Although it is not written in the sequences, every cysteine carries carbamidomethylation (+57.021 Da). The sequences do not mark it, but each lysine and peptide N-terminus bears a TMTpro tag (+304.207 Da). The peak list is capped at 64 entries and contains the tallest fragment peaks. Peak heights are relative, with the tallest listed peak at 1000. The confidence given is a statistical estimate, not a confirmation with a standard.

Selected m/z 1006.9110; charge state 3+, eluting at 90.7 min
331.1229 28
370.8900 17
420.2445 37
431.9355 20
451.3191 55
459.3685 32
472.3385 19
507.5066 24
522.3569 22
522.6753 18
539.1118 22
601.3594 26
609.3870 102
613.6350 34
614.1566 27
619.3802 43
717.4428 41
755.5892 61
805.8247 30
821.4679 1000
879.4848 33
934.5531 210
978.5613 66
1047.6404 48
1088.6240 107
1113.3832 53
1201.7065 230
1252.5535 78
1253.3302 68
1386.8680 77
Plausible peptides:
* DILATNGVIHYIDELLIPDSAK [90%]
Precursor mass error: +5.9 ppm
Bond coverage: 10 of 21
Protein: Transforming growth factor-beta-induced protein ig-h3 (TGFBI, Q15582)
Residues: 356-377
Taxon: Homo sapiens
Neutral mass: 3017.711 Da
Assigned peaks:
  420.2445 b1
  451.3191 y1
  522.3569 y2
  609.3870 y3
  717.4428 b4
  821.4679 y5
  934.5531 y6
  1047.6404 y7
  1088.6240 b8
  1201.7065 b9

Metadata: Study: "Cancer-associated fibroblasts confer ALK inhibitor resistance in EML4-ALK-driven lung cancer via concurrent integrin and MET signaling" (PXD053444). Origin (species): Homo sapiens. The study asks how cancer-associated fibroblasts make EML4-ALK-driven non-small cell lung cancer cells resistant to ALK kinase inhibitors. Cell-type-specific labelling with amino acid precursors (CTAP) was combined with TMTpro 16-plex expression proteomics to compare cancer cells in monoculture and in coculture with fibroblasts, treated with vehicle (DMSO) or an ALK inhibitor, with 4 replicates each. All runs here are high-pH fractions of one multiplexed pool. Sample conditions: run type: fraction series; extract: whole proteome (no phospho-enrichment); tmt channels: vehicle (DMSO) or ALK inhibitor (AL1), monoculture or coculture with fibroblasts, 4 replicates each; fraction: 18. Protein digestion was performed with trypsin. The data come from Q Exactive.